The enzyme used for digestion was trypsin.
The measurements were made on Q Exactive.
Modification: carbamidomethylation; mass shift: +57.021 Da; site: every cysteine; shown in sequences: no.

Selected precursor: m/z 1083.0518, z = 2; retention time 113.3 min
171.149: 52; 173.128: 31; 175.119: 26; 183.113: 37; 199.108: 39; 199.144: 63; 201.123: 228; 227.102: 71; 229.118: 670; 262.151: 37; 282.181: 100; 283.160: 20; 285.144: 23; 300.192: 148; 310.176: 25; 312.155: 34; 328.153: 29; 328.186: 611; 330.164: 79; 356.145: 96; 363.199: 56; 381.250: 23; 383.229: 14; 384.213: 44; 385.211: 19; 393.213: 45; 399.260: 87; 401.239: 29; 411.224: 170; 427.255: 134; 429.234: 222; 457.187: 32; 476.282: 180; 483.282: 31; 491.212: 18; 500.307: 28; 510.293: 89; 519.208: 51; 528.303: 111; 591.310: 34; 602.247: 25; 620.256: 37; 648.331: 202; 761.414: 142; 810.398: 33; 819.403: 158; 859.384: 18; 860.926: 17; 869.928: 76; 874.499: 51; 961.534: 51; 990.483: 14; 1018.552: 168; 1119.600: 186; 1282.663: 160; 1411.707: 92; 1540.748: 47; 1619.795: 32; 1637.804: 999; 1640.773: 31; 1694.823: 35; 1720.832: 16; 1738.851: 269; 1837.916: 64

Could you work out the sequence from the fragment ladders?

With a charge of 2+, the precursor at m/z 1083.0518 amounts to 2164.089 Da as a neutral molecule.

y ladder (C-terminus first), start = water + proton (19.018):
y1 175.119: +156.101 = R
y2 262.151: +87.032 = S
y3 363.199: +101.048 = T
y4 476.282: +113.083 = L/I
y5 591.310: +115.028 = D
y6 648.331: +57.021 = G
y7 761.414: +113.083 = L/I
y8 874.499: +113.085 = L/I
y9 961.534: +87.035 = S
y10 1018.552: +57.018 = G
y11 1119.600: +101.048 = T
y12 1282.663: +163.063 = Y
y13 1411.707: +129.044 = E
y14 1540.748: +129.041 = E
y15 1637.804: +97.056 = P
y16 1738.851: +101.047 = T
y17 1837.916: +99.065 = V
Last y ion to MH+: 327.18 = an unread stretch

b ladder from the N-terminus, baseline proton = 1.007:
b2 229.118: +228.111 = maybe D + L/I, or E + V, or M + P; order not shown
b3 328.186: +99.068 = V
b4 427.255: +99.069 = V
b5 528.303: +101.048 = T

Result: [228.111 Da]VVTPEEYTGSLLGDLTSR, incomplete where a mass is shown. L is written for L/I.

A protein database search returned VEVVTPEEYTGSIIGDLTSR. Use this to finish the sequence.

Gap 228.111 -> VE (228.111)
Whole peptide: calculated 2164.090 Da, measured 2164.089.

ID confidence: 99%
Peak assignments:
175.12  y1+
262.15  y2+
363.20  y3+
476.28  y4+
591.31  y5+
648.33  y6+
761.41  y7+
874.50  y8+
961.53  y9+
1018.55  y10+
1119.60  y11+
1282.66  y12+
1411.71  y13+
1540.75  y14+
1637.80  y15+
819.40  y15++
1738.85  y16+
869.93  y16++
1837.92  y17+
229.12  b2+
328.19  b3+
427.26  b4+
528.30  b5+
1619.80  y15-H2O+
810.40  y15-H2O++
1720.83  y16-H2O+
860.93  y16-H2O++
310.18  b3-H2O+
510.29  b5-H2O+
201.12  a2+
300.19  a3+
399.26  a4+
500.31  a5+
171.15  internal VV-CO
199.11  internal TP
199.14  internal VV
227.10  internal PE
312.16  internal DLT-H2O
328.15  internal TPE
330.16  internal DLT
356.15  internal PEE
429.23  internal EVVT
519.21  internal PEEY
620.26  internal PEEYT